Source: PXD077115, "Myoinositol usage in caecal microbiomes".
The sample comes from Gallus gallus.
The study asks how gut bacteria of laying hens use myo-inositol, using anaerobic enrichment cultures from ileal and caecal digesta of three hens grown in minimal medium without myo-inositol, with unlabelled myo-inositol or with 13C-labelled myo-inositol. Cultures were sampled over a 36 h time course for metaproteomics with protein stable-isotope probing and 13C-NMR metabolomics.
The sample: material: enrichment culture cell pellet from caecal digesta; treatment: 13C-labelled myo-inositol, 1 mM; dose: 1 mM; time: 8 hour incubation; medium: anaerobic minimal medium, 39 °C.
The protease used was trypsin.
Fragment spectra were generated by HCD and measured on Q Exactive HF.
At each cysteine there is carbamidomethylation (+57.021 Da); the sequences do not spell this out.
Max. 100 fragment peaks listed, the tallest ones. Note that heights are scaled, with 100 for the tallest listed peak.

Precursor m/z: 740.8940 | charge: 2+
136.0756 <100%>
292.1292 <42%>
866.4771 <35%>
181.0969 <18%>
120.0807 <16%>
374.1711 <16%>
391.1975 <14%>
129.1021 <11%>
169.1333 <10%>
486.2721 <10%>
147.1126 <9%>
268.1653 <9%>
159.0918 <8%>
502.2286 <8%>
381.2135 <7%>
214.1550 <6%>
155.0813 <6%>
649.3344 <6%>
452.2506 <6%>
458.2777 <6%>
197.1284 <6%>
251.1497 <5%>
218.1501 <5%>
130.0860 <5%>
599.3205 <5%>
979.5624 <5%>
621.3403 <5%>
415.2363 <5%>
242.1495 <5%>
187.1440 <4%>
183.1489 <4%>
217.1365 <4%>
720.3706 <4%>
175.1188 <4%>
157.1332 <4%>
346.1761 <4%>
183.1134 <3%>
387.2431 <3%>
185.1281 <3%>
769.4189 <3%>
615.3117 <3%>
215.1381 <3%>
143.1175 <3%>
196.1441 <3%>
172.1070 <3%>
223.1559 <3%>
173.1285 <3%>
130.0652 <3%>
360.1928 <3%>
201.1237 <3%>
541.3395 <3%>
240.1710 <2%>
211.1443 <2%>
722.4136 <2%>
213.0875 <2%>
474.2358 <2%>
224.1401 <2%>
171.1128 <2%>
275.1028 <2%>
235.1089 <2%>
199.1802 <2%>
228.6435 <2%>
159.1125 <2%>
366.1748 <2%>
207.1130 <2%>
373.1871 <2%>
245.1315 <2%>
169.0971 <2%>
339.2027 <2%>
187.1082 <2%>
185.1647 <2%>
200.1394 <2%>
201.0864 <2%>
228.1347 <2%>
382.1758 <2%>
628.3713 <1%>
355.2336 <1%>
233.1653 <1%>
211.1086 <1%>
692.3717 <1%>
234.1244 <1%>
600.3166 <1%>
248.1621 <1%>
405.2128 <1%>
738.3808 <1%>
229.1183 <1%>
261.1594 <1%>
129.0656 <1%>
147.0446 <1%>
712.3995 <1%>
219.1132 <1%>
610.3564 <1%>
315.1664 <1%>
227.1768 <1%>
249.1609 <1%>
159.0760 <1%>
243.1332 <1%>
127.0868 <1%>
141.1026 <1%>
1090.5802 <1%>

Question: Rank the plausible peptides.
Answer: (-17.03)-QVYQLPGLFAYAK [99%]

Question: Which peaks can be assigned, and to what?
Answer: 120.0807: imm. F | 127.0868: int. PG-CO | 129.1021: y1-H2O | 130.0860: y1-NH3 | 136.0756: imm. Y | 143.1175: int. GL-CO | 147.1126: y1 | 155.0813: int. PG | 171.1128: int. GL | 183.1134: a2 | 183.1489: int. LP-CO | 200.1394: y2-H2O | 201.1237: y2-NH3 | 207.1130: int. AY-CO | 211.1086: b2 | 211.1443: int. LP | 214.1550: int. QL-CO | 218.1501: y2 | 219.1132: int. FA | 233.1653: int. LF-CO | 235.1089: int. AY | 242.1495: int. QL | 261.1594: int. LF | 268.1653: int. LPG | 292.1292: int. YQ | 339.2027: int. QLP | 346.1761: a3 | 374.1711: b3 | 381.2135: y3 | 382.1758: int. FAY | 391.1975: int. VYQ | 405.2128: int. YQL | 415.2363: int. PGLF | 452.2506: y4 | 474.2358: a4 | 486.2721: int. PGLFA | 502.2286: b4 | 599.3205: y5 | 615.3117: b5 | 649.3344: int. PGLFAY | 712.3995: y6 | 769.4189: y7 | 866.4771: y8 | 979.5624: y9

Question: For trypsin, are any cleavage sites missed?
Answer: Missed cleavages: none.

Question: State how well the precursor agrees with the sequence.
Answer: Theoretical m/z 740.8954; mass error -1.9 ppm.